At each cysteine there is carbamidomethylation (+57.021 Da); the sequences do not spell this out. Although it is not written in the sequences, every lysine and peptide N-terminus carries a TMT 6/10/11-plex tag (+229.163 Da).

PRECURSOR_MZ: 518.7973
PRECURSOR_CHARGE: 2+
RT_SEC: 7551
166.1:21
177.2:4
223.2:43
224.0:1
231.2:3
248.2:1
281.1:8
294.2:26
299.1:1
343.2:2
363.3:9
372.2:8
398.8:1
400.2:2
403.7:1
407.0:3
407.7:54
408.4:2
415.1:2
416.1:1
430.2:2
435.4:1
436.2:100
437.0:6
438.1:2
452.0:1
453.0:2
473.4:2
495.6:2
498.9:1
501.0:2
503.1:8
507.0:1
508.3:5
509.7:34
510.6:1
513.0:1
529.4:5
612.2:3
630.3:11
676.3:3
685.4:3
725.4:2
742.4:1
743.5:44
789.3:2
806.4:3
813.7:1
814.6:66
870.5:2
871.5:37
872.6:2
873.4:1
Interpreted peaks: 814.6 is b6 | 743.5 is b5 | 223.2 is y2 | 871.5 is b7 | 509.7 is prec-H2O^2 | 294.2 is y3 | 166.1 is y1 | 630.3 is b4 | 529.4 is b3 | 508.3 is y5 | 872.6 is b7 isotope
Top hit: AEVTIAGF [0.99]
Protein: START domain-containing protein (PAPYR_6542, A0ABQ8UKN4)
Protein's organism: Paratrimastix pyriformis
Specificity: one end was not made by the enzyme
Order taken from the database: A1-V3

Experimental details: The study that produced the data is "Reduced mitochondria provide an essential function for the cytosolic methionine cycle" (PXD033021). In terms of species, the sample is from Paratrimastix pyriformis. Protease for the digest: trypsin. Tandem mass spectra were obtained on Orbitrap Fusion by means of CID fragmentation. Expect fragment mass errors of up to 0.5 m/z.